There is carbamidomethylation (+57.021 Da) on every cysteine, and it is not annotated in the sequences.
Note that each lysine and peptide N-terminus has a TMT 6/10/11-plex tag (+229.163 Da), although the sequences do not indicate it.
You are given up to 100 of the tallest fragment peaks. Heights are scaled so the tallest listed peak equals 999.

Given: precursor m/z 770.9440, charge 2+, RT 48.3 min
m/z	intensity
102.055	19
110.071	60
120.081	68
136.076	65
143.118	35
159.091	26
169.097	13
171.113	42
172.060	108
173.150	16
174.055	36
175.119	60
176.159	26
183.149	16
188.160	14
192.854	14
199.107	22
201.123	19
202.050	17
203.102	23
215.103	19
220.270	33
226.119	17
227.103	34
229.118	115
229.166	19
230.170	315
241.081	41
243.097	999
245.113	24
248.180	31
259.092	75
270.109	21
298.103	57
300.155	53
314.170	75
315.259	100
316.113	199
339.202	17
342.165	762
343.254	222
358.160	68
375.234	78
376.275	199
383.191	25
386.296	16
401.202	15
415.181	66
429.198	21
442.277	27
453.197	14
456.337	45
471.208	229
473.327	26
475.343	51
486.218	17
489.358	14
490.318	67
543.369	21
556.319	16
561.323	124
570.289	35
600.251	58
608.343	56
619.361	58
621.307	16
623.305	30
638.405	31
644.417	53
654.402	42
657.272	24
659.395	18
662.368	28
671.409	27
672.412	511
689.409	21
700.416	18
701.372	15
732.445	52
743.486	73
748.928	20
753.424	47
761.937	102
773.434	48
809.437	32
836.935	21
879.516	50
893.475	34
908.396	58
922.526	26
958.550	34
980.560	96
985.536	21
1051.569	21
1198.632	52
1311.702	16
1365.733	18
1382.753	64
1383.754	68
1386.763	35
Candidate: IW[+31.9898]TFIENK
Reliability: fairly confident
PTMs: dioxidation on W2
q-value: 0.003
Taxon: Oceanidesulfovibrio marinus
Order not fixed by the main ion series: none
Peak identities: y1 (376.28) | y2 (490.32) | y3 (619.36) | y4 (732.45) | y5 (879.52) | y6 (980.56) | y7 (1198.63) | b1 (343.25) | b2 (561.32) | b3 (662.37) | b4 (809.44) | b5 (922.53) | b6 (1051.57) | a1 (315.26) | precursor-H2O++ (761.94) | immonium E (102.06) | immonium F (120.08) | immonium W (159.09) | tag ion (230.17)

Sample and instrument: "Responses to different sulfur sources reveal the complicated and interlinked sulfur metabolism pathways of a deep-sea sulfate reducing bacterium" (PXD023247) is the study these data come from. The sample comes from Oceanidesulfovibrio marinus. Digestion: trypsin. Peptides were fragmented with HCD and the spectra were recorded on Q Exactive Plus.